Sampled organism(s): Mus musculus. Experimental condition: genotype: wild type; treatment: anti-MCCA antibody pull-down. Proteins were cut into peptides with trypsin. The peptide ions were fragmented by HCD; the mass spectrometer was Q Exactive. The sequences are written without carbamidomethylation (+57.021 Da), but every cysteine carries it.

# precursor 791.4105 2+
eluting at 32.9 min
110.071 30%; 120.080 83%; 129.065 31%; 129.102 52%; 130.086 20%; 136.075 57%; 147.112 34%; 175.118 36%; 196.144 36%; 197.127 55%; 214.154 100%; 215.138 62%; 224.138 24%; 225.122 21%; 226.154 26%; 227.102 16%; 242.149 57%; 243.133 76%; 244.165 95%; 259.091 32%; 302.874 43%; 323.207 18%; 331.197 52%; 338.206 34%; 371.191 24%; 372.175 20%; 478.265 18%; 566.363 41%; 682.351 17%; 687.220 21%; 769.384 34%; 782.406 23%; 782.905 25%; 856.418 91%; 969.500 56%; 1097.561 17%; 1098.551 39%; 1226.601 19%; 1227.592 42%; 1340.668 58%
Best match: QIIEQ(deam)LSSGFFSPK (fairly confident, 95%)
Modifications: deamidation on Q5; Error: -1.4 ppm; Intensity explained: 73%; Bonds covered: 11 of 13; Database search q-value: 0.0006; Neutral mass: 1580.806 Da
Annotated peaks: 147.112 (y1) | 244.165 (y2) | 331.197 (y3) | 478.265 (y4) | 682.351 (y6) | 769.384 (y7) | 856.418 (y8) | 969.500 (y9) | 1098.551 (y10) | 1227.592 (y11) | 1340.668 (y12) | 242.149 (b2) | 129.102 (y1-H2O) | 130.086 (y1-NH3) | 226.154 (y2-H2O) | 224.138 (b2-H2O) | 225.122 (b2-NH3) | 338.206 (b3-NH3) | 214.154 (a2) | 782.406 (precursor-H2O(2+)) | 215.138 (internal IE-CO) | 243.133 (internal IE) | 259.091 (internal EQ(deam)) | 372.175 (internal IEQ(deam)) | 120.080 (imm. F) | 782.905 (precursor-H2O(2+)+i)